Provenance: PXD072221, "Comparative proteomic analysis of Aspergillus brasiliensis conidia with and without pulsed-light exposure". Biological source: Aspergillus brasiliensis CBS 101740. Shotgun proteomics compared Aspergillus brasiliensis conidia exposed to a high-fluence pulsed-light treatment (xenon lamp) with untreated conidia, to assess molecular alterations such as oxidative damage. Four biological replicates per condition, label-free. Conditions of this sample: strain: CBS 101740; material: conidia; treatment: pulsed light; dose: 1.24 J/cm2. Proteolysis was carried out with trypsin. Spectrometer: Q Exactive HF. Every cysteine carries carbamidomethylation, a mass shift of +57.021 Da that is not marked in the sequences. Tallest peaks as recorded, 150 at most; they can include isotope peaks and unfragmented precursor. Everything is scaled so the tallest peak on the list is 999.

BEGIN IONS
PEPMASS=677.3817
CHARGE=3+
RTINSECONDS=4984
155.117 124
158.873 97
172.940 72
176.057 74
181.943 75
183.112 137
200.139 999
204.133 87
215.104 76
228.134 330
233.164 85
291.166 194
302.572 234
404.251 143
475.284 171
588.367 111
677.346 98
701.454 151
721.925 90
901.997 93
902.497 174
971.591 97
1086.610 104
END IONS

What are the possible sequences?
NIVDFLNKDGNVLLALSGK - confident, 99%

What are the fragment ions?
* 200.139 = a2
* 204.133 = y2
* 215.104 = int. VD
* 228.134 = b2
* 291.166 = y3
* 404.251 = y4
* 475.284 = y5
* 588.367 = y6
* 701.454 = y7
* 901.997 = y17++
* 902.497 = y17++ M+1
* 971.591 = y10
* 1086.610 = y11

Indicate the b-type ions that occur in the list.
b2.

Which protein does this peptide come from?
Dolichyl-diphosphooligosaccharide--protein glycosyltransferase subunit WBP1 (ASPBRDRAFT_54336, A0A1L9ULH1), residues 94 to 112.

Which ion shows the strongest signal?
The ion a2 accounts for m/z 200.139: the first 2 residues (NI), charge 1+, minus CO.

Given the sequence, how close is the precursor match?
We calculate m/z 677.3809, so the error is +1.2 ppm.